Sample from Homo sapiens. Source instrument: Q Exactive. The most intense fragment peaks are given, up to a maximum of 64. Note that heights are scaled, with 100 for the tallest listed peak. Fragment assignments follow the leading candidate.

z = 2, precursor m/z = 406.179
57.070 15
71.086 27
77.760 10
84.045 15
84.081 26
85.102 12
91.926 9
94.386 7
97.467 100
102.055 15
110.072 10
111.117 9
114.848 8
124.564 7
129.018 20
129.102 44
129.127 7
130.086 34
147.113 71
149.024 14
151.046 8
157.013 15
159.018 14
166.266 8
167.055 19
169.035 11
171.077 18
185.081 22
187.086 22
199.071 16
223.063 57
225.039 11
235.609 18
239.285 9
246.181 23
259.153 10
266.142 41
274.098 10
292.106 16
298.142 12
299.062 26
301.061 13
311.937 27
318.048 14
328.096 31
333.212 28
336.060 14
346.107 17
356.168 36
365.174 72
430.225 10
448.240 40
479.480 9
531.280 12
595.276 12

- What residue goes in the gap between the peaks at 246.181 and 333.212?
  Subtraction gives 87.031, which matches the residue mass of serine (S) (87.032).

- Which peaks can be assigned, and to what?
  y1 +K (147.113), y2 +V (246.181), y3 +S (333.212), y4 +D (448.240), y5 +M[Oxidation] (595.276), y5 2+ (298.142), y1-H2O (129.102), y1-NH3 (130.086), y4-H2O (430.225), y5-CH4SO (531.280), y5-CH4SO 2+ (266.142), b2-H2O (199.071), b3-H2O (346.107), a1 (102.055), imm E-H2O (84.045), imm K-NH3 (84.081)

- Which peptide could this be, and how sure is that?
  ESM[Oxidation]DSVK [0.99]

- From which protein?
  Sulfhydryl oxidase 2 (QSOX2, Q6ZRP7), residues 489 to 495.

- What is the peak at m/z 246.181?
  m/z 246.181: y2, the last 2 residues (VK), charge 1+.

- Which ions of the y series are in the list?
  y1, y2, y3, y4 and y5.